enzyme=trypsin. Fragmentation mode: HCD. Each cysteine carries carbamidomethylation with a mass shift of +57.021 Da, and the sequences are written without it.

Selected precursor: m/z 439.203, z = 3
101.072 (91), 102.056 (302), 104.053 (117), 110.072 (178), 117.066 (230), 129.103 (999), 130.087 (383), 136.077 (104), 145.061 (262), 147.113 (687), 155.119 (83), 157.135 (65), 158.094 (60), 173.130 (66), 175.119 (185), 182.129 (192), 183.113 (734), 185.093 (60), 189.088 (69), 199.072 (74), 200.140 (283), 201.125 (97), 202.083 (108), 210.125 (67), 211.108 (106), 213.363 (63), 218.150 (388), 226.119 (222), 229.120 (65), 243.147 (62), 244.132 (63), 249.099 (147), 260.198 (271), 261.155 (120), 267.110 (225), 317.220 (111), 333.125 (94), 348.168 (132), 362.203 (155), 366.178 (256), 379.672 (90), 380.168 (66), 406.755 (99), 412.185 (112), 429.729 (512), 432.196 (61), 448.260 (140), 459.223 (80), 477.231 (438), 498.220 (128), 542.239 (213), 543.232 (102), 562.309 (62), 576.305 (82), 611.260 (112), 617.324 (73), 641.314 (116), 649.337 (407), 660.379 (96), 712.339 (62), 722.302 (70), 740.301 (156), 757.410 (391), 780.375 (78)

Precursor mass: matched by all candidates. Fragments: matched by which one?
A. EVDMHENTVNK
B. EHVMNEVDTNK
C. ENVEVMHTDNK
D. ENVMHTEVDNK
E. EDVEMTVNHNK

Answer: B

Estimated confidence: 0.99
Ion assignments:
129.103,y1-H2O+
147.113,y1+
477.231,y4+
130.087,y1-NH3+
102.056,a1+
366.178,b3+
267.110,b2+
110.072,Imm-H
740.301,b6+
362.203,y3+
249.099,b2-H2O+
348.168,b3-H2O+
261.155,y2+
104.053,Imm-M
611.260,b5+
576.305,y5+
459.223,y4-H2O+
722.302,b6-H2O+
244.132,y2-NH3+
243.147,y2-H2O+